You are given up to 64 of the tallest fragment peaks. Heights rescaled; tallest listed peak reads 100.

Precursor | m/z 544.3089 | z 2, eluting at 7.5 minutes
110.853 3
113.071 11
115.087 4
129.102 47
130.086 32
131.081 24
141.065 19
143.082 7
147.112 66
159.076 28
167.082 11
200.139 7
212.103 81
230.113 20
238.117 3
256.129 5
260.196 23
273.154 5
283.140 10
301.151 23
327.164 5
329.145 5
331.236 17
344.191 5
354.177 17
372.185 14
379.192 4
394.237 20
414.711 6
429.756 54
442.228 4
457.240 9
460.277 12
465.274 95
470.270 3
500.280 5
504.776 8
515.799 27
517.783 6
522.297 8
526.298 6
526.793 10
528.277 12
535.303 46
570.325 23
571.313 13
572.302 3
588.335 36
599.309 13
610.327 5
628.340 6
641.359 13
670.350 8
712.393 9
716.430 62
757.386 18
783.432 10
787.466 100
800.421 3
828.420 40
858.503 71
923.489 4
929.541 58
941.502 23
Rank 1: GTAAAKQEALK
Match confidence: near certain, 99%
Lower-ranked matches: none
Formula: C46H82N14O16; Theoretical neutral mass: 1086.6033 Da; Cleavages seen: 10 of 10; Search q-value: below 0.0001; Source protein: Succinate--CoA ligase [ADP-forming] subunit alpha (sucD, B2UMH4); Residues: 259-269; Species: Akkermansia muciniphila; Order not shown by the fragments: none
Assignments: int. AA-CO (115.09); y1-H2O (129.10); y1-NH3 (130.09); a2 (131.08); b2-H2O (141.07); int. AA (143.08); y1 (147.11); b2 (159.08); int. AK (200.14); b3-H2O (212.10); b3 (230.11); y2 (260.20); a4 (273.15); b4-H2O (283.14); b4 (301.15); int. QEA (329.15); y3 (331.24); a5 (344.19); b5-H2O (354.18); b5 (372.19); b8++ (379.19); y7++ (394.24); b9++ (414.71); y8++ (429.76); int. QEAL (442.23); int. AKQE (457.24); y4 (460.28); y9++ (465.27); b6 (500.28); y10++ (515.80); prec-H2O++ (535.30); y5-H2O (570.33); y5-NH3 (571.31); y5 (588.34); b7-H2O (610.33); b7 (628.34); y6 (716.43); b8 (757.39); y7 (787.47); a9 (800.42); b9 (828.42); y8 (858.50); b10-H2O (923.49); y9 (929.54); b10 (941.50)

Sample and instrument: Origin (species): Akkermansia muciniphila ATCC BAA-835. Sample details: strain: MucT (ATCC BAA-835); material: cells; medium: basal medium; treatment: vehicle control; time: 21 h. Proteins were digested with trypsin. Recorded with HCD fragmentation (instrument: Orbitrap Exploris 480).